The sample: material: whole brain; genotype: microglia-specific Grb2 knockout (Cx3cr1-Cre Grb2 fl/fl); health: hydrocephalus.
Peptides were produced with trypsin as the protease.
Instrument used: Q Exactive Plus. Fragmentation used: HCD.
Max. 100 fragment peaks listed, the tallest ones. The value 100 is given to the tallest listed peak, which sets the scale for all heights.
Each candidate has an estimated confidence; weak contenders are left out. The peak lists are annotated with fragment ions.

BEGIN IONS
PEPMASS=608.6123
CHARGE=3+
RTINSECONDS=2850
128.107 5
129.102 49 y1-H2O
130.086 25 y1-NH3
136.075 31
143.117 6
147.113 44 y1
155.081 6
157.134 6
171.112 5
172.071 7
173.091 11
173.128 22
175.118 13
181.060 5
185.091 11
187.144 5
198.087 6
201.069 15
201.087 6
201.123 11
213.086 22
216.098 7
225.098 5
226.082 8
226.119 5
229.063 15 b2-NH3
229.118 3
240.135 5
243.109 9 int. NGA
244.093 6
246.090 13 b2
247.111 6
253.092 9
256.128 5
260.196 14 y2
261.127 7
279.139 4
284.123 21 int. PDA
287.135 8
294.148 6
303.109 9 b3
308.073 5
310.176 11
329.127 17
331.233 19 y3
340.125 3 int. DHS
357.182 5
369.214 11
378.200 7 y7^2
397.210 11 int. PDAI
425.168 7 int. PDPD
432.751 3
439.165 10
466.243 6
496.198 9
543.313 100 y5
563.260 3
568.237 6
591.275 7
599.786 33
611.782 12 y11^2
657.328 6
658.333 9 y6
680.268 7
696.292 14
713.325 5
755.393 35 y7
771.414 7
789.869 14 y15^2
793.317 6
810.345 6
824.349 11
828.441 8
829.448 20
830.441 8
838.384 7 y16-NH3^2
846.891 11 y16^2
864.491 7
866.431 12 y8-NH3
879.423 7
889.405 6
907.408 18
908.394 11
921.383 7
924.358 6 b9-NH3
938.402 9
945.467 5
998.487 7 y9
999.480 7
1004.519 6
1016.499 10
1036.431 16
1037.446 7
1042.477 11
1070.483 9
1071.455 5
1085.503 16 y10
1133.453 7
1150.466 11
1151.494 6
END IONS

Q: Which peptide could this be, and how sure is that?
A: MNGALDHSDQPDPDAIK
Probability: 0.99

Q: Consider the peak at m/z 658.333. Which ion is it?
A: Assignment for m/z 658.333: y6, i.e. the last 6 residues (DPDAIK), charge 1+.